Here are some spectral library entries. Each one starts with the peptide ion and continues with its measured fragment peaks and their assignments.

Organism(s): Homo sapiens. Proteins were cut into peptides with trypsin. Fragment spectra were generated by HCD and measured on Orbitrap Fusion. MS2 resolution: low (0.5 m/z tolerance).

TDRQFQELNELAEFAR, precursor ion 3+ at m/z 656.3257
129.01	19	?
147.09	14	?
173.04	15	?
175.14	15	y1
185.11	15	?
199.09	13	b2-H2O
200.09	18	?
201.20	13	?
213.09	11	?
228.13	17	y2-H2O
244.12	12	?
293.52	21	?
310.39	18	?
333.20	12	?
341.23	11	?
357.08	9	?
388.37	13	?
393.25	19	y3
418.25	17	y7++
453.08	19	b7++
453.78	17	?
483.48	16	?
485.22	22	?
497.37	17	?
522.29	33	y4
540.48	25	?
586.31	100	?
587.33	40	?
593.22	90	y5
596.69	22	y10++
622.30	28	b10-H2O++
631.42	34	b10++
648.01	28	?
651.23	21	?
659.26	25	?
706.25	58	y6
714.38	37	b12-H2O++
742.50	19	?
776.29	45	b6
787.51	25	?
788.55	20	?
813.44	19	?
829.20	19	?
835.35	32	y7
836.30	18	y7 13C
858.45	23	?
859.33	17	?
905.34	62	b7
906.33	17	b7 13C
932.41	13	y8-NH3
949.43	46	y8
950.53	24	y8 13C
990.49	11	?
1018.35	24	b8
1019.34	9	b8 13C
1040.47	9	?
1041.53	8	?
1062.54	13	y9
1116.52	8	?
1118.60	8	?
1132.56	10	b9
1133.42	7	b9 13C
1153.55	7	?
1261.47	11	b10
Reliability: almost certain, 99%